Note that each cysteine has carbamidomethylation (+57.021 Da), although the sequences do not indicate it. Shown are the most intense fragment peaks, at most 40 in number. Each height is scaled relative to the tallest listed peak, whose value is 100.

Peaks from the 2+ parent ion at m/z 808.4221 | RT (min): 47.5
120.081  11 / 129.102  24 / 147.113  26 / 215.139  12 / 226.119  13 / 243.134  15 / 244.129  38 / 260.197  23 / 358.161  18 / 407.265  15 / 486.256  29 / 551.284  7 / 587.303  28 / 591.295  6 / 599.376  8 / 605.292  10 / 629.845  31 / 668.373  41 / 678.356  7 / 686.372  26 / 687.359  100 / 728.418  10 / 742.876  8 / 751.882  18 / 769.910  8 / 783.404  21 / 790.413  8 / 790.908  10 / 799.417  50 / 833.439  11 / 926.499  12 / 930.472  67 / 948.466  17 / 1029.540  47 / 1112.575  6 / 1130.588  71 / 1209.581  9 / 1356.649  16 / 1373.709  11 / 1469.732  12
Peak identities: 147.113 = y1, 260.197 = y2, 407.265 = y3, 668.373 = y5, 783.404 = y6, 930.472 = y7, 1029.540 = y8, 1130.588 = y9, 629.845 = y10^2, 1373.709 = y11, 687.359 = y11^2, 751.882 = y12^2, 243.134 = b2, 358.161 = b3, 486.256 = b4, 587.303 = b5, 686.372 = b6, 833.439 = b7, 948.466 = b8, 1209.581 = b10, 605.292 = b10^2, 1356.649 = b11, 1469.732 = b12, 129.102 = y1-18, 1112.575 = y9-18, 678.356 = y11-18^2, 742.876 = y12-18^2, 215.139 = a2, 799.417 = precursor-18^2, 244.129 = DK internal, 120.081 = immonium F
Hits:
  LEDKTVFDNFFIK (very strong, 99%)
Elemental formula: C77H114N16O22; Mass error: +0.2 ppm; Backbone bonds with an ion: 11 of 12; Precursor neutral mass: 1614.830 Da; Residues whose order the peaks leave open: N9-F10

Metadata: The sample: run type: standard. The method of fragmentation was HCD. Sample: chemically synthesised peptides.